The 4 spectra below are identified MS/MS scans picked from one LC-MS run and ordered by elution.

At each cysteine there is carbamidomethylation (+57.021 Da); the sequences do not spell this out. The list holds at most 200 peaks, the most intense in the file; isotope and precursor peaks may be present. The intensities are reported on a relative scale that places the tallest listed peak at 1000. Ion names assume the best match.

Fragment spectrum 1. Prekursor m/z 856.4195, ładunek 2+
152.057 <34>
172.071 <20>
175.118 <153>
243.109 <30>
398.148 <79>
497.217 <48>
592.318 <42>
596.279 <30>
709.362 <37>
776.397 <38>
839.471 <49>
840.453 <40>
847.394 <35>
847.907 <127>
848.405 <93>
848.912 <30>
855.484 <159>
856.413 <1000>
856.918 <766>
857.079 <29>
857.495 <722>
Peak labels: 175.118 y1 +R, 172.071 b2 +GN, 243.109 b3 +A, 592.318 b6 +VHL, 596.279 b11-18^2, 847.907 p-17^2, 856.413 p^2, 848.405 p-17^2+i, 848.912 p-17^2+2i, 856.918 p^2+i
Best match: GNAVHLGERDCSLQR 0.90
Theoretical neutral mass: 1710.8220 Da | Species: Ruegeria pomeroyi

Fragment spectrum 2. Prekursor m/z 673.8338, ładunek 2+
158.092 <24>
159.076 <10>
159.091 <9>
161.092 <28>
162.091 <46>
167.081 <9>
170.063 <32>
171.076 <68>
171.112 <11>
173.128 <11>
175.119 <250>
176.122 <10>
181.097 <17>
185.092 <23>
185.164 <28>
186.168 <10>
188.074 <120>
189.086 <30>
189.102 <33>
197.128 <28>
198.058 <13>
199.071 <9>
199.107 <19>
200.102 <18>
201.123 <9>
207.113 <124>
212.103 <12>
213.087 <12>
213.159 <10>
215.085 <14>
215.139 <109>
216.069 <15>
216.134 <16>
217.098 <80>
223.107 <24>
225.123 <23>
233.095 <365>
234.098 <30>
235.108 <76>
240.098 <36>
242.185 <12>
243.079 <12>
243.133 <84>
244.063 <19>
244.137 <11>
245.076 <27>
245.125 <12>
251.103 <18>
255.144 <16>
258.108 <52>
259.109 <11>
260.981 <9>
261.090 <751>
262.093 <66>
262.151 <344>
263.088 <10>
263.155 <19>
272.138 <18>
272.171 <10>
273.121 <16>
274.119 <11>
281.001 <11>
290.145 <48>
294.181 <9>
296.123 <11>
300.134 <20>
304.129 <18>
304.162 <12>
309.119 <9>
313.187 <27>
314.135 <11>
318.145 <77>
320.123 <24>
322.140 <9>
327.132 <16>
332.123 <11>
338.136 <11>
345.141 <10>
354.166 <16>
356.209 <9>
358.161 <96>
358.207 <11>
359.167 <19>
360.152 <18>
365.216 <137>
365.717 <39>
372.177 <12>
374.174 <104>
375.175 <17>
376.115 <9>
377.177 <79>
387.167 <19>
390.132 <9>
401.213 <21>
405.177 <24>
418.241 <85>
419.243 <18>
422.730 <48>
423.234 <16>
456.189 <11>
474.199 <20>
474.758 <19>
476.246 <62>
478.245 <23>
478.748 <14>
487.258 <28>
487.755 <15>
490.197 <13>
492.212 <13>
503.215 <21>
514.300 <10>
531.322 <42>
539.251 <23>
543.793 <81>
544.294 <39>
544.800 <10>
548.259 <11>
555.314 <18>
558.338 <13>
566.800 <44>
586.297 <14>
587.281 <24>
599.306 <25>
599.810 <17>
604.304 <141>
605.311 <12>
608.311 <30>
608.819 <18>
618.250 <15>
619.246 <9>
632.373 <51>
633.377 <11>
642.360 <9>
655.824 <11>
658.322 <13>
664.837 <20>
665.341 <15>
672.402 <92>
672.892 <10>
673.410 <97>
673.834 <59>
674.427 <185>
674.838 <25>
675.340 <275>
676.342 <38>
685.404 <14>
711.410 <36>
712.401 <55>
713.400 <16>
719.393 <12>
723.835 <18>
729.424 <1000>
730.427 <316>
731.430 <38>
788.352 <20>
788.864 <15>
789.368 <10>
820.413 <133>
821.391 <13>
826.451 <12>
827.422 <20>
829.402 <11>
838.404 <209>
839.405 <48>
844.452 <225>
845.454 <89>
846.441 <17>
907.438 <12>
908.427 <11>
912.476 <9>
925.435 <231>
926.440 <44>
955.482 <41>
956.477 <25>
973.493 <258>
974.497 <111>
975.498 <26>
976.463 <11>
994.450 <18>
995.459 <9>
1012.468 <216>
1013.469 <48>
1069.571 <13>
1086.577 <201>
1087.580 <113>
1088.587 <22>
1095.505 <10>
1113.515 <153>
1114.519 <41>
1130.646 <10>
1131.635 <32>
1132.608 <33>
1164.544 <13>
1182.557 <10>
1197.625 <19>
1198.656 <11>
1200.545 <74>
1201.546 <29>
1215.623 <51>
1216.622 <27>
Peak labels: 175.119 y1 +R, 290.145 y2 +D, 418.241 y3 +K, 531.322 y4 +I, 632.373 y5 +T, 729.424 y6 +P, 365.216 y6^2, 844.452 y7 +D, 422.730 y7^2, 973.493 y8 +E, 1086.577 y9 +I, 543.793 y9^2, 1215.623 y10 +E, 608.311 y10^2, 261.090 b2 +ME, 374.174 b3 +I, 503.215 b4 +E, 158.092 y1-17, 272.138 y2-18, 273.121 y2-17, 401.213 y3-17, 514.300 y4-17, 711.410 y6-18, 712.401 y6-17, 356.209 y6-18^2, 827.422 y7-17, 955.482 y8-18, 478.245 y8-18^2, 599.306 y10-18^2, 243.079 b2-18, 233.095 a2, 673.834 p^2, 171.112 internal-PT-28, 181.097 internal-PT-18, 185.092 internal-DP-28, 197.128 internal-TI-18, 199.107 internal-PT, 213.087 internal-DP, 215.139 internal-TI, 225.123 internal-EI-18, 242.185 internal-IK, 243.133 internal-EI, 245.076 internal-ED, 296.123 internal-DPT-18, 314.135 internal-DPT, 354.166 internal-EIE-18, 358.161 internal-IED, 372.177 internal-EIE, 555.314 internal-PTIKD, 176.122 y1+i, 234.098 a2+i, 244.137 internal-EI+i, 262.093 b2+i, 359.167 internal-IED+i, 365.717 y6^2+i, 375.175 b3+i, 419.243 y3+i, 423.234 y7^2+i, 478.748 y8-18^2+i, 544.294 y9^2+i, 544.800 y9^2+2i, 599.810 y10-18^2+i, 633.377 y5+i, 713.400 y6-17+i, 730.427 y6+i, 731.430 y6+2i, 845.454 y7+i, 956.477 y8-18+i, 974.497 y8+i, 975.498 y8+2i, 1087.580 y9+i, 1088.587 y9+2i, 1216.622 y10+i
Best match: MEIEDPTIKDR 0.99
Theoretical neutral mass: 1345.6548 Da | Species: Ruegeria pomeroyi

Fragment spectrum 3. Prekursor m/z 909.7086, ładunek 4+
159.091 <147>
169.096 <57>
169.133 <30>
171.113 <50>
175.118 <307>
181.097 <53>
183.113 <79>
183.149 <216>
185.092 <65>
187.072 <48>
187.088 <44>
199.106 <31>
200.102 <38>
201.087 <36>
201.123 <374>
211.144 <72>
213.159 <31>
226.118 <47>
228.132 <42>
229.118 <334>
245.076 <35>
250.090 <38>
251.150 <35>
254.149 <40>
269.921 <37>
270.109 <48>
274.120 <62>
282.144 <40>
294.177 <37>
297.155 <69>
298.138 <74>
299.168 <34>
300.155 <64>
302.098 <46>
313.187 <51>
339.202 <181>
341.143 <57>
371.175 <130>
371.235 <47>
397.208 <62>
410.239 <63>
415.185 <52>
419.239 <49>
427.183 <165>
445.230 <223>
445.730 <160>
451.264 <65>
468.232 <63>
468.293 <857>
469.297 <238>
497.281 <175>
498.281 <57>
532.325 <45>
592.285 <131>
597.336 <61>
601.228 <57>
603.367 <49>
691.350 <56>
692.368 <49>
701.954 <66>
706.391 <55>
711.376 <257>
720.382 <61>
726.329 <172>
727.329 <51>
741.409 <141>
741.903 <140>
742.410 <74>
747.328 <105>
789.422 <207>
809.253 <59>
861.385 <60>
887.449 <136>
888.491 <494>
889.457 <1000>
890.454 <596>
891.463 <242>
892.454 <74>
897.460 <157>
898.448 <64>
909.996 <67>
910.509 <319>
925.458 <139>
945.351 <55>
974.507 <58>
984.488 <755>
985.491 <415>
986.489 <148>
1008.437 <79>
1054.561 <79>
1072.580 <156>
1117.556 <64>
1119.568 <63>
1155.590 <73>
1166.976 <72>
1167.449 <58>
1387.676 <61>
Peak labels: 175.118 y1 +R, 371.235 y3 +PV, 468.293 y4 +P, 597.336 y5 +E, 299.168 y5^2, 711.376 y6 +N, 897.460 y7 +W, 984.488 y8 +S, 169.096 b2 +AP, 419.239 b4 +HL, 532.325 b5 +L, 603.367 b6 +A, 789.422 b8 +GE, 888.491 b9 +V, 1072.580 b11 +PS, 741.409 b15^2, 451.264 y4-17, 1054.561 b11-18, 974.507 b19-17^2, 282.144 internal-PSP, 300.155 internal-LAD, 313.187 internal-IQA, 339.202 internal-PIQ, 341.143 internal-NEP, 371.175 internal-ICP, 397.208 internal-PLAD, 410.239 internal-PIQA, 159.091 Imm-W, 469.297 y4+i, 985.491 y8+i, 986.489 y8+2i
Best match: APHLLAGEVPSPIQAICPLADCGNGISWNEPPVR 0.90
Theoretical neutral mass: 3634.8025 Da | Species: Ruegeria pomeroyi

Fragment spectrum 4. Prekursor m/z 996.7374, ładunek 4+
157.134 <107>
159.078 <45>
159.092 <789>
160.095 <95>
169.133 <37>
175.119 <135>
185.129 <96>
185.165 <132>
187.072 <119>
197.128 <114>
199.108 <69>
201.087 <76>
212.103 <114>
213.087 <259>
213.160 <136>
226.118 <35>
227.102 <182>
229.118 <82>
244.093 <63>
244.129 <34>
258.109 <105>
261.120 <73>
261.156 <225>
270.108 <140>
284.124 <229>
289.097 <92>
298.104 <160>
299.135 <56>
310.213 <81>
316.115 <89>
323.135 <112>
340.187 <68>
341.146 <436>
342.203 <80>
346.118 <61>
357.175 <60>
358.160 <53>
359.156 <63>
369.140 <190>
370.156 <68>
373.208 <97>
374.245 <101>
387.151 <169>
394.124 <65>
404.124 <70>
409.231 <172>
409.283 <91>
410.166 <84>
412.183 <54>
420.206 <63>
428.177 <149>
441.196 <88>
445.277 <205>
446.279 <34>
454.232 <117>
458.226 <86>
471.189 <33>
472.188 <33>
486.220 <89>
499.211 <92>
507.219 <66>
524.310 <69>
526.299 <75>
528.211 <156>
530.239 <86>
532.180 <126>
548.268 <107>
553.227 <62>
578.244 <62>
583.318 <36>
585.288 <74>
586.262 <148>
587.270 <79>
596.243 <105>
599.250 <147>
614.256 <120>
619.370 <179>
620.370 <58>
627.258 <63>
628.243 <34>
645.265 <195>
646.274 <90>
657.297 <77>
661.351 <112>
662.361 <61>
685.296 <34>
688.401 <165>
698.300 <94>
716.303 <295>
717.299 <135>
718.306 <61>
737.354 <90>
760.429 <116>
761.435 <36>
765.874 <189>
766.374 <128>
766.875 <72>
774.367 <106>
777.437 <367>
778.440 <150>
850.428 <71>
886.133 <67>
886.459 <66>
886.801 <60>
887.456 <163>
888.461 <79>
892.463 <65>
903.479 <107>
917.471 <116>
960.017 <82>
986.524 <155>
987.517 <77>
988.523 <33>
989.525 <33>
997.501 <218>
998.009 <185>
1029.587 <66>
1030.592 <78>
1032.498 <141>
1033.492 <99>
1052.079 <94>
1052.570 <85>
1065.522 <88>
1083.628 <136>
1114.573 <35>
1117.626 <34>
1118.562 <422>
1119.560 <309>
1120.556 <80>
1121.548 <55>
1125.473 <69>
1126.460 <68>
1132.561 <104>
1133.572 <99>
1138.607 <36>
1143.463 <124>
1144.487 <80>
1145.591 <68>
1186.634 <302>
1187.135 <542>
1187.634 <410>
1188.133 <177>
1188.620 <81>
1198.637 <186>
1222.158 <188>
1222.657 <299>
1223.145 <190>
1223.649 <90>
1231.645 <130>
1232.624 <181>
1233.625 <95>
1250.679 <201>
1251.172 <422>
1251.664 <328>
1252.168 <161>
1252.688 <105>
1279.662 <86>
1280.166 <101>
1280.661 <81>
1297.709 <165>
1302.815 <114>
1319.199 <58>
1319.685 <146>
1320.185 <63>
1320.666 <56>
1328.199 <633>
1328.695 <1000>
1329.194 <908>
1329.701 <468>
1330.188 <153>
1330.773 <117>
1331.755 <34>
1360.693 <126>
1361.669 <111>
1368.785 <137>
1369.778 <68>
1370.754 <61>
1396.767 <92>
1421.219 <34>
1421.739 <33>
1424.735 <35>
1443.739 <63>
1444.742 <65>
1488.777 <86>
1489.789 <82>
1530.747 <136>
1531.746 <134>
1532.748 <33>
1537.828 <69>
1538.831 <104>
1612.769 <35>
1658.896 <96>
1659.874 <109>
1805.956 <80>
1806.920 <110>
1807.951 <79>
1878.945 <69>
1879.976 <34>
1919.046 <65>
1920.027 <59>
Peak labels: 175.119 y1 +R, 409.231 y3 +PH, 619.370 y5 +PL, 777.437 y7 +GT, 892.463 y8 +D, 1118.562 y10 +PE, 1231.645 y11 +L, 1360.693 y12 +E, 454.232 y12^3, 1488.777 y13 +K, 1658.896 y15 +GL, 1805.956 y16 +F, 903.479 y16^2, 1919.046 y17 +I, 960.017 y17^2, 1052.079 y19^2 +AI, 1186.634 y22^2 +PGD, 1222.158 y23^2 +A, 1279.662 y24^2 +D, 1328.199 y25^2 +P, 1421.219 y26^2 +W, 187.072 b2 +DA, 244.093 b3 +G, 404.124 b4 +C, 532.180 b5 +Q, 645.265 b6 +I, 716.303 b7 +A, 1143.463 b11, 1319.199 y25-18^2, 1319.685 y25-17^2, 627.258 b6-18, 628.243 b6-17, 698.300 b7-18, 1125.473 b11-18, 1126.460 b11-17, 159.078 a2, 226.118 internal-APG, 270.108 internal-PGD, 284.124 internal-PDA, 289.097 internal-AGC, 323.135 internal-PEN-18, 340.187 internal-ELP, 341.146 internal-PEN, 346.118 internal-GCQ, 357.175 internal-GDAI, 374.245 internal-IIF, 412.183 internal-APEN, 428.177 internal-PENS, 446.279 internal-FGLK, 553.227 internal-PDAPGD, 614.256 internal-PENSW, 159.092 Imm-W, 160.095 Imm-W+i, 620.370 y5+i, 646.274 b6+i, 778.440 y7+i, 1119.560 y10+i, 1120.556 y10+2i, 1187.135 y22^2+i, 1187.634 y22^2+2i, 1188.133 y22^2+3i, 1222.657 y23^2+i, 1280.166 y24^2+i, 1280.661 y24^2+2i, 1320.185 y25-17^2+i, 1328.695 y25^2+i, 1329.194 y25^2+2i, 1329.701 y25^2+3i, 1489.789 y13+i
Best match: DAGCQIAPENSWPDAPGDAIIFGLKELPEDGTPLPHR 0.99
Theoretical neutral mass: 3982.9160 Da | Species: Ruegeria pomeroyi
Probable co-eluting peptide: ALYDDPVIVILDEPNSSLDNDGSVALNK/3 at m/z 996.17, with 185.129 b2, 261.156 y2, 445.277 y4, 578.244 b5, 688.401 y7, 774.367 b7, 887.456 b8, 917.471 y9, 986.524 b9, 1032.498 y10, 1530.747 y15

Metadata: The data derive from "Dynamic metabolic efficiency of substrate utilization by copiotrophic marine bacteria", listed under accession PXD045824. Organisms in this study: Alteromonas macleodii and Ruegeria pomeroyi DSS-3. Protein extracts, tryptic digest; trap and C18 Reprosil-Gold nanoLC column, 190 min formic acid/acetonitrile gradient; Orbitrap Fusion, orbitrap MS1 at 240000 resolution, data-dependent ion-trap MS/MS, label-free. The sample: strain: DSS-3; material: cells; medium: acetate. Proteins were digested with trypsin. The instrument used was Orbitrap Fusion.